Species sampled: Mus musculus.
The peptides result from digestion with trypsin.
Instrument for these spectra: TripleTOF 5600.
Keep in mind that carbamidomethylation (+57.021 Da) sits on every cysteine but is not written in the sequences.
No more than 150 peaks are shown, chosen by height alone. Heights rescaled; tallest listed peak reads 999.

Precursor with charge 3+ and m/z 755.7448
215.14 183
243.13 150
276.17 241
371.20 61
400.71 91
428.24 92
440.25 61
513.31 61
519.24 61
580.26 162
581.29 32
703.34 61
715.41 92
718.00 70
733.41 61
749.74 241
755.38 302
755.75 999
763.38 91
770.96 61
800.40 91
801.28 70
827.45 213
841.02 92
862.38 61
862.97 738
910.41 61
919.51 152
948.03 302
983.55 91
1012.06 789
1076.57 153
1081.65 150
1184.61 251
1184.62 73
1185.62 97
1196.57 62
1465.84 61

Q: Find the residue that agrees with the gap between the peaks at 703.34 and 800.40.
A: The gap is 97.06, which matches proline (P), residue mass 97.05.

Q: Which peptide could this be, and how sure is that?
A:
1. LEGAGLALSLRPSSLPSPQDTR, very high

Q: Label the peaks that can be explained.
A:
a2	215.14
b2	243.13
y2	276.17
y7²⁺	400.71
y4	519.24
y6	703.34
b15²⁺	733.41
prec-H2O³⁺	749.74
prec³⁺	755.75
y7	800.40
y15²⁺	827.45
y16²⁺	862.97
y17²⁺	919.51
y18²⁺	948.03
y19²⁺	983.55
y20²⁺	1012.06
y21²⁺	1076.57
b11	1081.65
y11	1184.61
y11 isotope	1185.62
b15	1465.84

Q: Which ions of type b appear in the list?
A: b2, b11 and b15.